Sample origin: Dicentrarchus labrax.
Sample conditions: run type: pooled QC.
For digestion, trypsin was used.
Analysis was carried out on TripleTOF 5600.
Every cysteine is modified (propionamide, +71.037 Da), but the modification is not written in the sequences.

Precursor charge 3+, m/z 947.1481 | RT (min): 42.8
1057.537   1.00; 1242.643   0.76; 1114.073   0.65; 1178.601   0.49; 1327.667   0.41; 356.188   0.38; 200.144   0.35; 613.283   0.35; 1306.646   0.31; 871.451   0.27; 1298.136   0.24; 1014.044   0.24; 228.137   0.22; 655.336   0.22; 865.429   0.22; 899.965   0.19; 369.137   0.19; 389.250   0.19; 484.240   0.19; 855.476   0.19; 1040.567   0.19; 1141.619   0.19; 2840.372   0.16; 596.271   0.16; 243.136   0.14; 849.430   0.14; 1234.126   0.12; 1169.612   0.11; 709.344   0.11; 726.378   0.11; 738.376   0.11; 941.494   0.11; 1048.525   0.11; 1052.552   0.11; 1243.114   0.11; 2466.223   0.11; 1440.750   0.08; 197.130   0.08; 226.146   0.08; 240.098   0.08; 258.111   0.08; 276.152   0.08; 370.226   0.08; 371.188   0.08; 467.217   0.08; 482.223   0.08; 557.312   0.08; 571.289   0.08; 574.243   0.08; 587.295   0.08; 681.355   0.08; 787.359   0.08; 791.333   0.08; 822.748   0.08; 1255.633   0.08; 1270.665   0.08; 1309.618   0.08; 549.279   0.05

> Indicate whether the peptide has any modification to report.
No.

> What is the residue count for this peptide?
Its length is 25 residues.

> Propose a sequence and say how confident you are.
NLQQEISDLTEQIGETGKSIHELEK
How sure: 95%
Other possibilities: none

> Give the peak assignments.
y2 276.152, y5 655.336, y9 1040.567, y10 1141.619, y11 1270.665, y12 1327.667, y13 1440.750, y15(2+) 849.430, y16(2+) 899.965, y19(2+) 1057.537, y20(2+) 1114.073, y21(2+) 1178.601, y22(2+) 1242.643, y23(2+) 1306.646, b2 228.137, b3 356.188, b5 613.283, b6 726.378, y19-18(2+) 1048.525, y21-18(2+) 1169.612, y22-18 2466.223, y22-17(2+) 1234.126, y23-17(2+) 1298.136, b4-17 467.217, b5-17 596.271, b6-17 709.344, internal QEI 371.188

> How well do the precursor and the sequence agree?
Calculation gives m/z 947.1488, hence an error of -0.8 ppm.

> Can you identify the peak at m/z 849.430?
The peak at m/z 849.430 is the ion y15(2+), which here means the last 15 residues (EQIGETGKSIHELEK), charge 2+.

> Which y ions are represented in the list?
y2, y5, y9, y10, y11, y12, y13, y15, y16, y19, y20, y21, y22 and y23.

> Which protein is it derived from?
Myosin-7B (LOC127361202, A0A8P4GME8), residues 1510 to 1534; it is shared, with other genes numbering 31.